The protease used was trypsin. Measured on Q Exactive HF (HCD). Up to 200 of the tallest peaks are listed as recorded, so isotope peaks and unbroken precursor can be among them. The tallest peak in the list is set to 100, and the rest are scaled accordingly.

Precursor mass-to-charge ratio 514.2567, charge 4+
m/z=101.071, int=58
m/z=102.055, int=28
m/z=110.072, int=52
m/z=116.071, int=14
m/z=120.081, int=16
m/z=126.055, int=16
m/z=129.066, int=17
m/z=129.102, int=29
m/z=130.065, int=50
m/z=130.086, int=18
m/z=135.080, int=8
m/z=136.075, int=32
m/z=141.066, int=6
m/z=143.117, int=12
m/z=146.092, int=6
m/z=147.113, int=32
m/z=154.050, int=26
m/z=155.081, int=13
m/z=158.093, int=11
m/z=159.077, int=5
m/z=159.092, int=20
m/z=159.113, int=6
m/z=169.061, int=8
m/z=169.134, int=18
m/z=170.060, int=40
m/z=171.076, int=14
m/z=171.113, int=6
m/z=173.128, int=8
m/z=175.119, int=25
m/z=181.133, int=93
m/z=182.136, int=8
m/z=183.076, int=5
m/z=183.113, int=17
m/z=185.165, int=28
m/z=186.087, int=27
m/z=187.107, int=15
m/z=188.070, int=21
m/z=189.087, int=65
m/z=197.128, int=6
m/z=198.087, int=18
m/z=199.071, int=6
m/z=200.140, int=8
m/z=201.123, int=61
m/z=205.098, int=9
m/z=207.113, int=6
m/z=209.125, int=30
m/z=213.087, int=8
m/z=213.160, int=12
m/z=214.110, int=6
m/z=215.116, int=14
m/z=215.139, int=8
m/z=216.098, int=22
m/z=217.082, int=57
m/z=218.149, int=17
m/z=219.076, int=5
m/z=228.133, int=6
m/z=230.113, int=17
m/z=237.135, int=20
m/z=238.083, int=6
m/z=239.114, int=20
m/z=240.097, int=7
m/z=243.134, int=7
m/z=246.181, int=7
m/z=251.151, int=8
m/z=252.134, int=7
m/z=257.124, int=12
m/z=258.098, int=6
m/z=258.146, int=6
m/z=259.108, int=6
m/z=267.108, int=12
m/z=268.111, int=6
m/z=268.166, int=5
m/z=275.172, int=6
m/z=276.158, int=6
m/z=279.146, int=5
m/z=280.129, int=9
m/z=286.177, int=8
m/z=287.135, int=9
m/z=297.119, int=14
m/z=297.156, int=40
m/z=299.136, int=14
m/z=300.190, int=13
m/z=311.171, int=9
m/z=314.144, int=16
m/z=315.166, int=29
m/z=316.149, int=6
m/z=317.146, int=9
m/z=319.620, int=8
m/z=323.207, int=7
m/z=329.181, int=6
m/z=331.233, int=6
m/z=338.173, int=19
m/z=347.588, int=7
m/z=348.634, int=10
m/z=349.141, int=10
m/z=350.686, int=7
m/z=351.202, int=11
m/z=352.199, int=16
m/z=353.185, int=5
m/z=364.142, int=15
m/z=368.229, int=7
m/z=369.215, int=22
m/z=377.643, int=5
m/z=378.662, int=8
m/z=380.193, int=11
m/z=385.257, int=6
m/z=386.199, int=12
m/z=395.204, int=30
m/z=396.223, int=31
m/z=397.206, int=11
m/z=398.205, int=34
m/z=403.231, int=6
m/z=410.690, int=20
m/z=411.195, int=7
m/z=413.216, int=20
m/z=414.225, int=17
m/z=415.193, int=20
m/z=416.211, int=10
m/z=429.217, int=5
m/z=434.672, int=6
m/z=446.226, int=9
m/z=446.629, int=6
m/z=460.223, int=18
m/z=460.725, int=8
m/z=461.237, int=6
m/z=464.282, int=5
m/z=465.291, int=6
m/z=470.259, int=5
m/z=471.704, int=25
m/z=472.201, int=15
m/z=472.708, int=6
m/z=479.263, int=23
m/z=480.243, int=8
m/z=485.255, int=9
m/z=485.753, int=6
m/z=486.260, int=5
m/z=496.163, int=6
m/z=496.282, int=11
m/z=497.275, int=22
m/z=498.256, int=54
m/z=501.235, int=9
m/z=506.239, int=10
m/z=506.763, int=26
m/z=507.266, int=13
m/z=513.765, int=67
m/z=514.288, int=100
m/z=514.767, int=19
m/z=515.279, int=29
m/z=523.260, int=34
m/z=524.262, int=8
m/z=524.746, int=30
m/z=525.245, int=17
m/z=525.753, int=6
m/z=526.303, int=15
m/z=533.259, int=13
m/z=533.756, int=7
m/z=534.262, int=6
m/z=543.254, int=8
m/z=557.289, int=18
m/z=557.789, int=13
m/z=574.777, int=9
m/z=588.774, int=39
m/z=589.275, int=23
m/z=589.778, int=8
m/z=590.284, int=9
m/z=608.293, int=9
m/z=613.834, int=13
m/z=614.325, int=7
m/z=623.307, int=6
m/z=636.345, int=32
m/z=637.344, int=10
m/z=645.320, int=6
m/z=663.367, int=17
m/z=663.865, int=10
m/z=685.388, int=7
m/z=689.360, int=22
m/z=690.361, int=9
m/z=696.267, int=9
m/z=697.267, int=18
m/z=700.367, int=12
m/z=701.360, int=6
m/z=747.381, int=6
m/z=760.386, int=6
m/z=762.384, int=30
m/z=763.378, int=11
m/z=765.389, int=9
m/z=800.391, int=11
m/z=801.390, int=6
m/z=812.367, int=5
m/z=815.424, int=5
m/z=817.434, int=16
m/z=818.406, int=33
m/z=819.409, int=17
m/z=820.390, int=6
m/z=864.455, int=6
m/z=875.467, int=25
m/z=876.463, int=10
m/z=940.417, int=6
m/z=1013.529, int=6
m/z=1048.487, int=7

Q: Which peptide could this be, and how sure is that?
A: HVFSHPDVEQLELQGYR
Estimated confidence: near certain, 99%
Could also be: -

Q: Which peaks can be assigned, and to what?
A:
101.071: imm. Q
110.072: imm. H
588.774: b10++
523.260: y4
136.075: imm. Y
636.345: y5
395.204: y3
524.746: b9++
102.055: imm. E
175.119: y1
589.275: b10++ isotope
237.135: b2
410.690: b7++
460.223: b8++
525.245: b9++ isotope
120.081: imm. F
158.093: y1-NH3
637.344: y5 isotope
506.239: y4-NH3
765.389: y6
608.293: b5
590.284: b10++ 3rd isotope
524.262: y4 isotope
460.725: b8++ isotope
589.778: b10++ 2nd isotope
411.195: b7++ isotope
1048.487: b9
645.320: b11++
747.381: y6-H2O

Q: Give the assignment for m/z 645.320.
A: m/z 645.320 = b11++; the first 11 residues (HVFSHPDVEQL), charge 2+.

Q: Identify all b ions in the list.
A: b2, b5, b7, b8, b9, b10 and b11.